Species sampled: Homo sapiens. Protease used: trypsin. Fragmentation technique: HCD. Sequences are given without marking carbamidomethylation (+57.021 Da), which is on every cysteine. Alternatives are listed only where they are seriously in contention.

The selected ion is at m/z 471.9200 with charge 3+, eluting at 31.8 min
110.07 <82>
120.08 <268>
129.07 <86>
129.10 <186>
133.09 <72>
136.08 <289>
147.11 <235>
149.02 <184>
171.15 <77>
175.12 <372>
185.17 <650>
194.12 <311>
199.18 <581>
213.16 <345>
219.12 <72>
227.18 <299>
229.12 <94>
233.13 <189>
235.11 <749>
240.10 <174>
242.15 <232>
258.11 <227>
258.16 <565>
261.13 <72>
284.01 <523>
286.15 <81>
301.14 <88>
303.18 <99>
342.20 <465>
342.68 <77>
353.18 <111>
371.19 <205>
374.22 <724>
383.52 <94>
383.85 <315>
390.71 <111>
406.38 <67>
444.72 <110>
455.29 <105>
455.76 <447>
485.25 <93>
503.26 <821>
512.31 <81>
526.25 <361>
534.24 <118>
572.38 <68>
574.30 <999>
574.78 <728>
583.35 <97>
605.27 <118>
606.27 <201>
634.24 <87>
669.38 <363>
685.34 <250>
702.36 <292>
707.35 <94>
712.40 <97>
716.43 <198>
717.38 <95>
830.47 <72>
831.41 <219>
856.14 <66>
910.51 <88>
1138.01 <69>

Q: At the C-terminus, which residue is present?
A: Arginine, written R.

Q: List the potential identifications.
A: LVELQEQAEAQR
Estimated probability: 0.99

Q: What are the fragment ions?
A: 175.12 = y1, 185.17 = a2, 213.16 = b2, 286.15 = y2-NH3, 303.18 = y2, 342.20 = b3, 342.68 = y6-H2O++, 353.18 = internal ELQ-H2O, 371.19 = internal ELQ, 374.22 = y3, 455.29 = b4, 485.25 = y4-H2O, 503.26 = y4, 574.30 = y5, 583.35 = b5, 685.34 = y6-NH3, 702.36 = y6, 712.40 = b6, 831.41 = y7

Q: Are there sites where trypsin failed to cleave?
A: No, none.